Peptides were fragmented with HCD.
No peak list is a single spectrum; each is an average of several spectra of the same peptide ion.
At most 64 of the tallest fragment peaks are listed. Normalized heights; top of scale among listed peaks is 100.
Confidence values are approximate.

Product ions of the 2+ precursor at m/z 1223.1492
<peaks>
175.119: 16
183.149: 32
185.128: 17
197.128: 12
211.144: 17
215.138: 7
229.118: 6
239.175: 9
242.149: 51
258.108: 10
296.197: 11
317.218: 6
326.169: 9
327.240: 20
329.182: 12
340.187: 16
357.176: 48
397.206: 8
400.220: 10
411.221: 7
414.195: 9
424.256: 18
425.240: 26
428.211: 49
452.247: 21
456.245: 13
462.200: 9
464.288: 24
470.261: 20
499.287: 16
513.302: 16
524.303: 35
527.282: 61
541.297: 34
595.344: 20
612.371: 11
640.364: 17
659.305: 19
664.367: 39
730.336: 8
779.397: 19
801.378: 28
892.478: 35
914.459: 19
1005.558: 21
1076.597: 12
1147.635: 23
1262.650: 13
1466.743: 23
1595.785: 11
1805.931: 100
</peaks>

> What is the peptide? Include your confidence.
1. ALGLDAVPIEGFDAAILDAEFGLK (very high, 99%)

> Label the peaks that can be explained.
317.22: y(3) +GLK | 464.29: y(4) +F | 664.37: y(6) +AE | 779.40: y(7) +D | 892.48: y(8) +L | 1005.56: y(9) +I | 1076.60: y(10) +A | 1147.64: y(11) +A | 1262.65: y(12) +D | 1466.74: y(14) +GF | 1595.79: y(15) +E | 1805.93: y(17) +PI | 185.13: b(2) +AL | 242.15: b(3) +G | 470.26: b(5) +LD | 541.30: b(6) +A | 640.36: b(7) +V | 452.25: b(5)-H2O | 513.30: a(6) | 612.37: a(7) | 183.15: internal-PI-CO | 197.13: internal-VP | 211.14: internal-PI | 229.12: internal-LD | 258.11: internal-DAA | 340.19: internal-PIE | 357.18: internal-GLDA | 397.21: internal-PIEG | 659.31: internal-PIEGFD